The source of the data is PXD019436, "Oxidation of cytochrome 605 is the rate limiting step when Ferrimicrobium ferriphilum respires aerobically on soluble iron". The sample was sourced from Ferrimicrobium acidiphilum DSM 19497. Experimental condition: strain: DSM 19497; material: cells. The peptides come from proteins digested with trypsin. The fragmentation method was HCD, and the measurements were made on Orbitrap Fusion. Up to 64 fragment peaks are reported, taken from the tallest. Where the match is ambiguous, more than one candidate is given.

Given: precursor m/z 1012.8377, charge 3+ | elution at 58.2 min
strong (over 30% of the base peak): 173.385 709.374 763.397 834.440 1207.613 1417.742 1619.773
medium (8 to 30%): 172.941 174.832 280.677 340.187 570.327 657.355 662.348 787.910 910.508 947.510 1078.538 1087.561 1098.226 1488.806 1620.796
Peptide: TLVQQSPGVSASDMFAPLEMIATELASSR
Assignment confidence: 90%
Modified residues: none; Formula: C130H214N34O45S2; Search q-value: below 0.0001; Protein: Putative lipoate-protein ligase A (lplA, A0A0D8FUS8); Organism: Ferrimicrobium acidiphilum
Identified fragments: internal PLE at 340.187, b(5) at 570.327, b(6) at 657.355, y(6) at 662.348, y(13)^2+ at 709.374, y(7) at 763.397, y(8) at 834.440, b(9) at 910.508, y(9) at 947.510, y(10) at 1078.538, y(11) at 1207.613, y(13) at 1417.742, b(16) at 1619.773